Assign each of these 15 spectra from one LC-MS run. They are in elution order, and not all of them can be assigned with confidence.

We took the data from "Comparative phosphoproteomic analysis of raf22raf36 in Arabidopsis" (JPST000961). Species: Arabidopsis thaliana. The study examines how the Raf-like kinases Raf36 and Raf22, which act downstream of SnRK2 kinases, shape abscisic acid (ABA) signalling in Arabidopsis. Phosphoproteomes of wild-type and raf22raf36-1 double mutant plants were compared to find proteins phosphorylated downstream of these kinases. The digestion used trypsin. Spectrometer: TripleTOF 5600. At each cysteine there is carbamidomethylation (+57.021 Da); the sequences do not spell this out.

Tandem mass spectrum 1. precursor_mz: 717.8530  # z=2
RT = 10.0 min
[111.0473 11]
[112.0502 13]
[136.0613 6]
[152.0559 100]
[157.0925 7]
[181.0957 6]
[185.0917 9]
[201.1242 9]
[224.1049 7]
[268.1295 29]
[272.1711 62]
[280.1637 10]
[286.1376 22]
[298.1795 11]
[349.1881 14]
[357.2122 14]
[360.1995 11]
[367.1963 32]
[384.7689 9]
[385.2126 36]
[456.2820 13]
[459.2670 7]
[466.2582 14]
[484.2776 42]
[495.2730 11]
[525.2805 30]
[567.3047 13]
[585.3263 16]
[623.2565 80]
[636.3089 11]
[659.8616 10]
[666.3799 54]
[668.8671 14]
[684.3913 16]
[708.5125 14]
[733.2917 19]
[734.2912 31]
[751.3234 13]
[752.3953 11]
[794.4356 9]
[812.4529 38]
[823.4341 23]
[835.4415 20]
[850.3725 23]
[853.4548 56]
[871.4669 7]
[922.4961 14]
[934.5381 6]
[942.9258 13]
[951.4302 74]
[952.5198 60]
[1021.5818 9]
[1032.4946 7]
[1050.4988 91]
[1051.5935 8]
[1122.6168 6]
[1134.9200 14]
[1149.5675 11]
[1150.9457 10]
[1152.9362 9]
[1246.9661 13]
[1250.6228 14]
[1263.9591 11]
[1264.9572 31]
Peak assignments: y9 1050.4988, y5 623.2565, y8 951.4302, y2 272.1711, y9-H3PO4 952.5198, y8-H3PO4 853.4548, b7-H2O 666.3799, b5 484.2776, b8 812.4529, b4 385.2126, b4-H2O 367.1963, y6-NH3 734.2912, y5-H3PO4 525.2805, b3-H2O 268.1295, y7 850.3725, b3 286.1376, y6-H2O 733.2917, b6 585.3263, b7 684.3913, b5-H2O 466.2582, a4 357.2122, p-H3PO4^2 668.8671, y11 1250.6228, a5 456.2820, b6-H2O 567.3047, y6 751.3234, y7-H3PO4 752.3953, y10 1149.5675, b2 185.0917, int TV 201.1242, b8-H2O 794.4356, y10-H3PO4 1051.5935, y9-H2O 1032.4946
Possible identities:
  SPTVVTVQPSS[+79.9663]PR [0.90]
  SPTVVTVQPS[+79.9663]SPR [0.10]
Formula: C58H100N17O23P
Backbone bonds with an ion: 8 of 12
Stretches of unproven order: S1-P2, P9-S11, P12-R13

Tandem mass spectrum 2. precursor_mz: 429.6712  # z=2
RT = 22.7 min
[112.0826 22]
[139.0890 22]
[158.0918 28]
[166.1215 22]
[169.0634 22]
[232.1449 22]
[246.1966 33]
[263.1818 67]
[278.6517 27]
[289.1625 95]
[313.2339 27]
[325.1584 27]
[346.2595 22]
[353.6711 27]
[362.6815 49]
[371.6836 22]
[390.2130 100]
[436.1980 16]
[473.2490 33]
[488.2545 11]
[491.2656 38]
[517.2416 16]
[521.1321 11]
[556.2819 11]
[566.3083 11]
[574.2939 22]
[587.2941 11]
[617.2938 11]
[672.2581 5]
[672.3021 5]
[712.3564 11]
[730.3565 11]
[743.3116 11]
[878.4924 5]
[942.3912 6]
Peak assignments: y4 390.2130, y3 289.1625, y5 491.2656, y5-H2O 473.2490, y1-NH3 158.0918, y6-H3PO4 574.2939, b2-H2O 169.0634, y2 232.1449, y6 672.2581
Possible identities:
  EGT[+79.9663]TTGGR [0.85]
  EGTT[+79.9663]TGGR [0.10]
Formula: C29H52N11O17P
Backbone bonds with an ion: 5 of 7
Stretches of unproven order: E1-G2, G7-R8

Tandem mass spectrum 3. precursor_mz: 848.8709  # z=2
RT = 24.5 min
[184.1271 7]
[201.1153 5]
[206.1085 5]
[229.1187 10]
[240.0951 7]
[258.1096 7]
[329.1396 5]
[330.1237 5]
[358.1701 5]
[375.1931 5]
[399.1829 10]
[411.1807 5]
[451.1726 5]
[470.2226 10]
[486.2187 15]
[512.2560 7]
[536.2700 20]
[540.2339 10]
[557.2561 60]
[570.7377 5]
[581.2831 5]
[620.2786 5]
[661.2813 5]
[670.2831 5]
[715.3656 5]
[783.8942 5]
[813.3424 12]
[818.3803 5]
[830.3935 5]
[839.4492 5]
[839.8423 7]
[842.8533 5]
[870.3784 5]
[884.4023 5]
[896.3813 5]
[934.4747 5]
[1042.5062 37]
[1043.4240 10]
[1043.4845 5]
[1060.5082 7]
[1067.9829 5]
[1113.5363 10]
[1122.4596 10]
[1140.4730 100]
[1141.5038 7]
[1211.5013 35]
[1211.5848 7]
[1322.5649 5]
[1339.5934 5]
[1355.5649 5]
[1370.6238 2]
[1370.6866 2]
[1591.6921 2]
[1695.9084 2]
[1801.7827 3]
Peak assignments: y10 1140.4730, b5 557.2561, y10-H3PO4 1042.5062, y11 1211.5013, b4 486.2187, y7 813.3424, b2 229.1187, b5-NH3 540.2339, y9 1043.4240, y11-H3PO4 1113.5363, y10-H2O 1122.4596, int EQ-H2O 240.0951, int EQ 258.1096, y10^2 570.7377, y12-H2O^2 661.2813, y12^2 670.2831, y7-H3PO4 715.3656, b8 884.4023, y12-NH3 1322.5649, y12 1339.5934, y13-H3PO4 1370.6238
Possible identities:
  DIEQAPTESDSLS[+79.9663]PK [0.75]
  DIEQAPTESDS[+79.9663]LSPK [0.10]
  other [0.15]

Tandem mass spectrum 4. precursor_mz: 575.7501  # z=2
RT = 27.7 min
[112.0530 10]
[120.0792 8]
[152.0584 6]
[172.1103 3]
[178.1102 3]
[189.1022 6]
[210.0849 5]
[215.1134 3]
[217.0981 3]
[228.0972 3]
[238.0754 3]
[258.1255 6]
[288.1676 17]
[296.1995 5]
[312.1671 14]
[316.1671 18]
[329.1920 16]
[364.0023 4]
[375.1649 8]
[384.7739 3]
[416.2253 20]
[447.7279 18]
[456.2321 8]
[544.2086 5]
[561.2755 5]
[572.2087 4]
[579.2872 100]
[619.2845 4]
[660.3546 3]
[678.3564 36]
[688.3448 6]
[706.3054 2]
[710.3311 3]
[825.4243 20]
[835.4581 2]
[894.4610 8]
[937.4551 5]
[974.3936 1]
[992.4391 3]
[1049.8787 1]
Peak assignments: y5 579.2872, y6 678.3564, y7 825.4243, y4 416.2253, y8-H3PO4^2 447.7279, y3 329.1920, y3-NH3 312.1671, b4-H3PO4 375.1649, imm F 120.0792, y5-H2O 561.2755, b5 572.2087, y2-NH3 215.1134, b3-H3PO4 228.0972
Possible identities:
  ASS[+79.9663]FVYSPGR [0.95]
Formula: C48H72N13O18P
Backbone bonds with an ion: 5 of 9
Stretches of unproven order: A1-S3, P8-R10

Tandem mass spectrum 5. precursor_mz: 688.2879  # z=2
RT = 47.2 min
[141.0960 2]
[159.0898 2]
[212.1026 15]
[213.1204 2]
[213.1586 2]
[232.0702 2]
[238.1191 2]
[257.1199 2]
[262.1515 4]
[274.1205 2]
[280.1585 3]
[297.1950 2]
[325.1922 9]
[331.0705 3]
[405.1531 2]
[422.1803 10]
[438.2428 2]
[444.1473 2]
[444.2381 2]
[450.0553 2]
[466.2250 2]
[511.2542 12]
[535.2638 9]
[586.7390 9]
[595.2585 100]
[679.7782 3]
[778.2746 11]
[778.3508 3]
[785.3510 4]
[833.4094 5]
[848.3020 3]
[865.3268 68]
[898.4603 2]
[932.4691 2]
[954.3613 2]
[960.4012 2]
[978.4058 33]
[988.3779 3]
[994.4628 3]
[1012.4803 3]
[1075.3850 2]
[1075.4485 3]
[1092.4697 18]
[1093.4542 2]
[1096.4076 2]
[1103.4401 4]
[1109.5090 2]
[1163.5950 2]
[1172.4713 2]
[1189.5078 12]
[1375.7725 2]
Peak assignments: y9^2 595.2585, y6 865.3268, y7 978.4058, y8 1092.4697, int PN 212.1026, b5 511.2542, y9 1189.5078, y3 422.1803, y4 535.2638, y9-NH3^2 586.7390, y2 262.1515, int SY[+79.9663] 331.0705, p-NH3^2 679.7782, y8-NH3 1075.4485, y6-NH3 848.3020, int IC 274.1205, y3-NH3 405.1531, y7-H2O 960.4012, b9-H2O 1096.4076, y9-NH3 1172.4713
Possible identities:
  GEPNISY[+79.9663]ICSR [0.99]
Formula: C54H87N16O22PS
Backbone bonds with an ion: 7 of 10
Stretches of unproven order: G1-E2, S6-Y7, S10-R11

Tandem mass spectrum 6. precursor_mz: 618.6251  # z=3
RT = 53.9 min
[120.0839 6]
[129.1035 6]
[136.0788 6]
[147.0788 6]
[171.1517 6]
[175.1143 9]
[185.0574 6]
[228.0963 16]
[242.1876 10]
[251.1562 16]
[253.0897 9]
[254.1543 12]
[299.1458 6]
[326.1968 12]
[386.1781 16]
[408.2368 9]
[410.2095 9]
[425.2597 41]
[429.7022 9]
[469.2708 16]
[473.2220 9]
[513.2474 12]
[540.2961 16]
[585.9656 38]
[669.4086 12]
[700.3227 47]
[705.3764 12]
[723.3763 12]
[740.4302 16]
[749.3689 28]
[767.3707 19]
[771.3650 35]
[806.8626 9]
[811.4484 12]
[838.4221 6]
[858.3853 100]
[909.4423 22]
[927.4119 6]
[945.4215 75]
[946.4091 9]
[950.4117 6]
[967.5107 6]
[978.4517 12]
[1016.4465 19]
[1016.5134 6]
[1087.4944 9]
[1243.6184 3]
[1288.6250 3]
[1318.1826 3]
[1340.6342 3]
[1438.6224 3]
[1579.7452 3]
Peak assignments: y7 858.3853, y8 945.4215, y5 700.3227, y3 425.2597, p-H3PO4^3 585.9656, y6 771.3650, b7-H2O 749.3689, b9 909.4423, y9 1016.4465, b7 767.3707, b8-H3PO4 740.4302, y6^2 386.1781, y4 540.2961, b5-H3PO4 469.2708, b10-H2O 978.4517, b2 242.1876, y3-NH3 408.2368, y7^2 429.7022, y8^2 473.2220, y10 1087.4944, b8 838.4221, y8-H2O 927.4119, y13-H2O 1340.6342
Possible identities:
  KLSS[+79.9663]ALSAASSACDHIR [0.50]
  KLS[+79.9663]SALSAASSACDHIR [0.40]
  KLSSALS[+79.9663]AASSACDHIR [0.05]

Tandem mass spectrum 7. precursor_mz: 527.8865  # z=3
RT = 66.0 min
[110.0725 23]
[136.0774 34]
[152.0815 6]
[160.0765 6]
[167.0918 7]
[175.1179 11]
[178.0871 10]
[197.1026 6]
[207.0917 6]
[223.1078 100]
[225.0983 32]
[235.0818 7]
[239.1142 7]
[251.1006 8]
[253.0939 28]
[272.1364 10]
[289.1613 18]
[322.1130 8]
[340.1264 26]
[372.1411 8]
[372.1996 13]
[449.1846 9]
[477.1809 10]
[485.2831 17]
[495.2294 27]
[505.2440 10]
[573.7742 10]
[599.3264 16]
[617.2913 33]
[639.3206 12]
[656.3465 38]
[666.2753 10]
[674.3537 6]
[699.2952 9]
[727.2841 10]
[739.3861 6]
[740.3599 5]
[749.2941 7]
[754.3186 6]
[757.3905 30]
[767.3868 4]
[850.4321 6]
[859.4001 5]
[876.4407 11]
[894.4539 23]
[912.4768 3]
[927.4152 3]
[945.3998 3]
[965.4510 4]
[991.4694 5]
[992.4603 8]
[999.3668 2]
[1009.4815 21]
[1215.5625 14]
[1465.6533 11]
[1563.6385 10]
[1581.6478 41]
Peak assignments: a2 223.1078, y6-H3PO4 656.3465, imm Y 136.0774, y11-H3PO4^2 617.2913, int SH 225.0983, y7-H3PO4 757.3905, int HD 253.0939, p-H3PO4^3 495.2294, int SHD 340.1264, imm H 110.0725, y8-H3PO4 894.4539, y9-H3PO4 1009.4815, y2 289.1613, y4-H3PO4 485.2831, y5-H3PO4 599.3264, y3-H3PO4 372.1996, y1 175.1179, y11^2 666.2753, b6 727.2841, y2-NH3 272.1364, int SHDH 477.1809, y9-H3PO4^2 505.2440, y10-H3PO4^2 573.7742, int SHD-H2O 322.1130, b2 251.1006, int HT 239.1142, int SH-CO 197.1026, y6 754.3186
Possible identities:
  SYSHDHTGNLT[+79.9663]NR [0.98]
Formula: C61H93N22O26P
Backbone bonds with an ion: 5 of 12
Stretches of unproven order: S1-Y2, S3-H6, G8-T11

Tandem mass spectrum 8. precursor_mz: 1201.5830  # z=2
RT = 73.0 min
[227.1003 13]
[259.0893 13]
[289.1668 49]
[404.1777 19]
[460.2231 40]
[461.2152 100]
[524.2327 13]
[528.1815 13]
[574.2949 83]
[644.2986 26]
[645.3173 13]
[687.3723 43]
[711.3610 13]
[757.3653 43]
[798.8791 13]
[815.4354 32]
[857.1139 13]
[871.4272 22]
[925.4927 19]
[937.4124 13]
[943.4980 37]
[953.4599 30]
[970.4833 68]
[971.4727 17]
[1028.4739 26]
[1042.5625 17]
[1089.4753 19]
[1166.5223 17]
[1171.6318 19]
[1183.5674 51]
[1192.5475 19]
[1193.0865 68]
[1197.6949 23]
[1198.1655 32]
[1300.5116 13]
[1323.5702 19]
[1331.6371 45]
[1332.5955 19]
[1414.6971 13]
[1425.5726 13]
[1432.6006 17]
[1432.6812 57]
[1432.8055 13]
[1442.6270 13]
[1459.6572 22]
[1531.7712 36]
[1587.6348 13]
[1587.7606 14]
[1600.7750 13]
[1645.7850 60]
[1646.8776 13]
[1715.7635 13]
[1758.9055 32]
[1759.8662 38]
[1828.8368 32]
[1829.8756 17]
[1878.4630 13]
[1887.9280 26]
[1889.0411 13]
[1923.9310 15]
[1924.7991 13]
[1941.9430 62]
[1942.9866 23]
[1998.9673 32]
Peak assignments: b8 970.4833, p-NH3^2 1193.0865, b14 1645.7850, y12 1432.6812, b6 757.3653, y13 1531.7712, b15 1758.9055, b8-NH3 953.4599, b7 871.4272, y12-H2O 1414.6971
Possible identities:
  [+42.0106]-ALVHYMNVSRSTFPLSRSS[+79.9663]K [0.40]
  [+42.0106]-ALVHYMNVSRSTFPLSRS[+79.9663]SK [0.20]
  [+42.0106]-ALVHYMNVS[+79.9663]RSTFPLSRSSK [0.10]
  [+42.0106]-ALVHYMNVSRSTFPLS[+79.9663]RSSK [0.05]
  other [0.25]

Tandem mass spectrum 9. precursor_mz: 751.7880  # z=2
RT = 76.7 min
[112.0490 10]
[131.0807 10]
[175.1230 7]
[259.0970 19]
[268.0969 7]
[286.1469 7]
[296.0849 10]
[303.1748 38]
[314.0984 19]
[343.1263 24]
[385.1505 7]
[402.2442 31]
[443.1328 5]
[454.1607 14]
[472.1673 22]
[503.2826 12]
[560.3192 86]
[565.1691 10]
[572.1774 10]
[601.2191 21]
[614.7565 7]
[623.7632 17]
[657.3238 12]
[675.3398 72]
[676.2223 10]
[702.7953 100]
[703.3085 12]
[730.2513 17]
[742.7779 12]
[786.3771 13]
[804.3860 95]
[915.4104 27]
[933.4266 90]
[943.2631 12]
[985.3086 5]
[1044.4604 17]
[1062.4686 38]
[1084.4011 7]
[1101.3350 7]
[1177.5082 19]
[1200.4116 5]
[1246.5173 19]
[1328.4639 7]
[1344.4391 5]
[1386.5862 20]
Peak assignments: p-H3PO4^2 702.7953, y7 804.3860, y8 933.4266, y5 560.3192, y6 675.3398, y2 303.1748, y9 1062.4686, y3 402.2442, y8-H2O 915.4104, b4-H3PO4 343.1263, b5-H3PO4 472.1673, b6-H3PO4 601.2191, y10 1177.5082, y11-H3PO4 1246.5173, y11-H3PO4^2 623.7632, b7-H3PO4 730.2513, y9-H2O 1044.4604, y7-H2O 786.3771, b8 943.2631, y6-H2O 657.3238, p-H2O^2 742.7779, a2 131.0807, b10 1101.3350, y2-NH3 286.1469, b12 1328.4639, b11 1200.4116
Possible identities:
  SAS[+79.9663]DEEEDGTVQR [0.95]
Formula: C54H88N17O31P
Backbone bonds with an ion: 9 of 12
Stretches of unproven order: S1-S3, G9-T10

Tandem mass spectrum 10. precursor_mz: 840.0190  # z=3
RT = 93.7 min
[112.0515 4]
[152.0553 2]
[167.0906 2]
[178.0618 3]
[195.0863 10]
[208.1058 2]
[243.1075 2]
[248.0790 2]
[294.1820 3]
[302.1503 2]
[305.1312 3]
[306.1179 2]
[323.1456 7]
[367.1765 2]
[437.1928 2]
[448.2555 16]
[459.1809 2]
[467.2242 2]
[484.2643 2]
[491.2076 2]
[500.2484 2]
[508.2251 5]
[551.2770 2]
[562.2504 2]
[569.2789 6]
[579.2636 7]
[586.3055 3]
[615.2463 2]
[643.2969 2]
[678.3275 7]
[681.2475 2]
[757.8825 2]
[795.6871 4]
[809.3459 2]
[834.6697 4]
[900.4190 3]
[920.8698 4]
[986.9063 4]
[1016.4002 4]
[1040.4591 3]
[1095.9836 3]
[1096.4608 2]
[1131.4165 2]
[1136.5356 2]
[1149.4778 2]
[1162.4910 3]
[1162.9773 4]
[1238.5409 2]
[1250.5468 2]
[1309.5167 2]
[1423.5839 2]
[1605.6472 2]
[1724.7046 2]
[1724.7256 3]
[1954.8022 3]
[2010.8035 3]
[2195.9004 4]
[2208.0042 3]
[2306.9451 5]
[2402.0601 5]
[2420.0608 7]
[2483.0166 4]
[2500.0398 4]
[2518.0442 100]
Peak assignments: p 2518.0442, y4 448.2555, b2 195.0863, b6 579.2636, b7 678.3275, b3 323.1456, y22-NH3 2306.9451, b5 508.2251, b20-H3PO4^2 986.9063, y10 1016.4002, y21 2195.9004, y17^2 920.8698, b3-H2O 305.1312, y22^2 1162.4910, y2 294.1820, y19 2010.8035, b12 1250.5468, y5 615.2463, a2 167.0906, b4 437.1928, b5-NH3 491.2076, b15^2 809.3459, y11 1131.4165, int PGF 302.1503, b3-NH3 306.1179, int SENQ 459.1809
Possible identities:
  GHQNAAVSENQNHDDGAASS[+79.9663]PGFK [0.95]
Formula: C99H149N34O42P
Backbone bonds with an ion: 13 of 23
Stretches of unproven order: G1-H2, S8-N12, G16-S19, P21-G22, F23-K24

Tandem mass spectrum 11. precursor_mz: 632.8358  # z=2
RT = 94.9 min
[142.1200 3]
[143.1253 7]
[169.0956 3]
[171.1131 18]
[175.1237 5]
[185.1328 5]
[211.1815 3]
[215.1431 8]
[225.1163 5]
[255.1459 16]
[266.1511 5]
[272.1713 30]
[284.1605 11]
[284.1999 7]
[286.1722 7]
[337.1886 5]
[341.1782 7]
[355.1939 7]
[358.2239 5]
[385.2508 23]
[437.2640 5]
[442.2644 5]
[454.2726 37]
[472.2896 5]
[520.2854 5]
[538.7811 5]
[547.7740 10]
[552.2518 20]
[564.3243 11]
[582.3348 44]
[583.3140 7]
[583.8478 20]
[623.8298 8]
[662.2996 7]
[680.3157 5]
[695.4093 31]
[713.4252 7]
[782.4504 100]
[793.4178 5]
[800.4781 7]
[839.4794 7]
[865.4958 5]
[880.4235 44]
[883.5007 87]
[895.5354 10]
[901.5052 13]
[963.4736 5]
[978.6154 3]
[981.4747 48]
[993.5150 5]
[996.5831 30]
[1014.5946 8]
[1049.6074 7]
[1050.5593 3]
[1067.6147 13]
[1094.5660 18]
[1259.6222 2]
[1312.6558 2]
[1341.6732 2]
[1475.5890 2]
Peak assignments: b8-H3PO4 782.4504, y8-H3PO4 883.5007, y8 981.4747, y5-H3PO4 582.3348, b8 880.4235, b5-H2O 454.2726, b7-H2O 695.4093, y9-H3PO4 996.5831, y2 272.1713, b4 385.2508, p-H3PO4^2 583.8478, y4 552.2518, y9 1094.5660, b2 171.1131, y2-NH3 255.1459, y10-H3PO4 1067.6147, b9-H3PO4 895.5354, y9^2 547.7740, p-H2O^2 623.8298, y5-H2O 662.2996, b3 284.1999, y10^2 583.3140, b7 713.4252, y8-H3PO4^2 442.2644, y9-H2O^2 538.7811, y5 680.3157, y8-H2O 963.4736, b9 993.5150
Possible identities:
  VALTSLQS[+79.9663]LPR [0.99]
Formula: C52H94N15O19P
Backbone bonds with an ion: 8 of 10
Stretches of unproven order: S5-L6, P10-R11

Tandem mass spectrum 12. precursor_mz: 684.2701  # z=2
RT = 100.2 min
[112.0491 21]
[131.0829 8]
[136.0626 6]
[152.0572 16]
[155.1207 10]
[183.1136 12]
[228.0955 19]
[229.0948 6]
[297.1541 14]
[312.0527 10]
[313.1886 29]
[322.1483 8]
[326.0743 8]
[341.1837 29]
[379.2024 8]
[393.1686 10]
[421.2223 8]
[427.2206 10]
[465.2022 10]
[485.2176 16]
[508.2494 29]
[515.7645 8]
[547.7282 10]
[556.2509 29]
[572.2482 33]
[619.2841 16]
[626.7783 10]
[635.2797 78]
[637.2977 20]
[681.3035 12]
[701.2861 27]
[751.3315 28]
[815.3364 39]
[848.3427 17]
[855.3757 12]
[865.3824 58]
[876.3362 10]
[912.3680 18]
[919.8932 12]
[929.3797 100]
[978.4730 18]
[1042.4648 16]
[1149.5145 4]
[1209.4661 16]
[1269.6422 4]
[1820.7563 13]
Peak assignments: y7 929.3797, p-H3PO4^2 635.2797, y7-CH4SO 865.3824, y6 815.3364, y4 572.2482, b4-H3PO4 341.1837, y4-CH4SO 508.2494, y9-H3PO4^2 556.2509, y6-CH4SO 751.3315, y5 701.2861, y5-CH4SO 637.2977, b3-H3PO4 228.0955, y8 1042.4648, y3 485.2176, y9 1209.4661, y2 322.1483, a2 131.0829, b3 326.0743, y3-CH4SO 421.2223, int NN 229.0948
Possible identities:
  SAS[+79.9663]INNESYM[+15.9949]R [0.85]
  S[+79.9663]ASINNESYM[+15.9949]R [0.10]
Formula: C51H83N16O24PS
Backbone bonds with an ion: 8 of 10
Stretches of unproven order: S1-A2, M10-R11

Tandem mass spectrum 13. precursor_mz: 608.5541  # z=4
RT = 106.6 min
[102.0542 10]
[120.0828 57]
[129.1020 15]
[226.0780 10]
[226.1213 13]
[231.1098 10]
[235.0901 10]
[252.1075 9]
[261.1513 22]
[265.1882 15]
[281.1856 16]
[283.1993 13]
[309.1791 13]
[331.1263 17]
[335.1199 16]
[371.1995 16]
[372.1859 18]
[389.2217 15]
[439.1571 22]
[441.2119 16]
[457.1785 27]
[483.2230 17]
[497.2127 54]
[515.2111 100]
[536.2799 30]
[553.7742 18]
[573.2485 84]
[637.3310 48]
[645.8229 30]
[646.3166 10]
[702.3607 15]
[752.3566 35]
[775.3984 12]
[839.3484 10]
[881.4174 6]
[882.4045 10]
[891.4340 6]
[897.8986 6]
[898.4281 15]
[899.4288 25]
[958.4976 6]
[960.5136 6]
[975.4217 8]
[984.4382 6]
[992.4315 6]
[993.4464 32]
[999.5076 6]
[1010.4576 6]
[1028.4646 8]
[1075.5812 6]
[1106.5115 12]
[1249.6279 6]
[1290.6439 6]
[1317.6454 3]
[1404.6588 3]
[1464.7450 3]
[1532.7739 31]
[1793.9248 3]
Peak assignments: imm F 120.0828, y5 637.3310, y6 752.3566, b9 993.4464, b14 1532.7739, y4 536.2799, b12^2 645.8229, y7 899.4288, y2 261.1513, y3-NH3 372.1859, b10^2 553.7742, b3 331.1263, y7-H2O^2 441.2119, y1-H2O 129.1020, y3 389.2217, b13^2 702.3607, b10 1106.5115, imm E 102.0542, b8-NH3 839.3484, y7-NH3 882.4045, int NH 252.1075, b9-H2O 975.4217, y8 1028.4646, y7-H2O 881.4174, y16^2 958.4976, y8-H2O 1010.4576, b12 1290.6439
Possible identities:
  TNDGKPENHILAIEFDTFQNK [0.99]
Formula: C107H163N29O36
Backbone bonds with an ion: 12 of 20
Stretches of unproven order: T1-D3, G4-K5, P6-H9, L11-A12, N20-K21

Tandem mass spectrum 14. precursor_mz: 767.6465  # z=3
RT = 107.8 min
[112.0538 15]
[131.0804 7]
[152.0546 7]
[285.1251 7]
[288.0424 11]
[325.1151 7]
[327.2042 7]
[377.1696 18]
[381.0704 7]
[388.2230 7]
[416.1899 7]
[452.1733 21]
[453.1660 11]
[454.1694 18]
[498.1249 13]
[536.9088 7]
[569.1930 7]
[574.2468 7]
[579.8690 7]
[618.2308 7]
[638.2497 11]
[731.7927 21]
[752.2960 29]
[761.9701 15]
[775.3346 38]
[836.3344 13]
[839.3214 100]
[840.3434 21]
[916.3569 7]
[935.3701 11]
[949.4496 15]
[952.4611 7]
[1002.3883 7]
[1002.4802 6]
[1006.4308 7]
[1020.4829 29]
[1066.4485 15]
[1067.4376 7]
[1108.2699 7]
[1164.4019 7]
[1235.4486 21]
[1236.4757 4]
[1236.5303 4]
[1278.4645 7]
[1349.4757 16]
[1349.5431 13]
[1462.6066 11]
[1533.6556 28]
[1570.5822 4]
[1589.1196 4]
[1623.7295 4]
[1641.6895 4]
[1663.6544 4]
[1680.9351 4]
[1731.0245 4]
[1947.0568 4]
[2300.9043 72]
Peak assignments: y7 839.3214, p 2300.9043, y6 752.2960, b14^2 731.7927, b12 1235.4486, y3 377.1696, b13 1349.4757, p-NH3^3 761.9701, y9 1066.4485, y5 638.2497, y8-NH3 935.3701, b14 1462.6066, a2 131.0804, b12^2 618.2308, b11 1164.4019, b16 1663.6544
Possible identities:
  ASSGIEAHS[+79.9663]DEANISNNM[+15.9949]SDR [0.45]
  AS[+79.9663]SGIEAHSDEANISNNM[+15.9949]SDR [0.20]
  ASS[+79.9663]GIEAHSDEANISNNM[+15.9949]SDR [0.20]

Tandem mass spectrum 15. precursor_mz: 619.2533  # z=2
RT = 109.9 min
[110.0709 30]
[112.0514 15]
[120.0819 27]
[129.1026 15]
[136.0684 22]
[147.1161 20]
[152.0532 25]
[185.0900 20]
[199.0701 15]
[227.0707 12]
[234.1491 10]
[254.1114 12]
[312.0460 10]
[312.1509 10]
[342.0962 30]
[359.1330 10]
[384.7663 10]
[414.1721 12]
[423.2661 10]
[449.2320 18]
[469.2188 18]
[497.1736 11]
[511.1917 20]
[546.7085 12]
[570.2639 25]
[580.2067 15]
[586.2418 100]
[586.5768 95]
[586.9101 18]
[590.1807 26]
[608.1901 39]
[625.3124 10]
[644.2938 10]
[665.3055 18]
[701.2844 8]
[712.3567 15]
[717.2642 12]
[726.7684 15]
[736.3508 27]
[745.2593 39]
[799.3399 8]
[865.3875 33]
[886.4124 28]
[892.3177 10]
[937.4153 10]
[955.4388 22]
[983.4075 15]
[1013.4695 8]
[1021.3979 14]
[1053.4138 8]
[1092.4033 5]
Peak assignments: y8 886.4124, p-H3PO4^2 570.2639, y9-H3PO4 955.4388, b2 185.0900, y6 712.3567, y1-H2O 129.1026, b3-H3PO4 254.1114, b8-H3PO4 717.2642, y3 423.2661, y5 625.3124, y9 1053.4138
Possible identities:
  SPS[+79.9663]SSSSDYIK [0.95]
Formula: C48H77N12O24P
Backbone bonds with an ion: 5 of 10
Stretches of unproven order: S1-P2, S7-D8, Y9-K11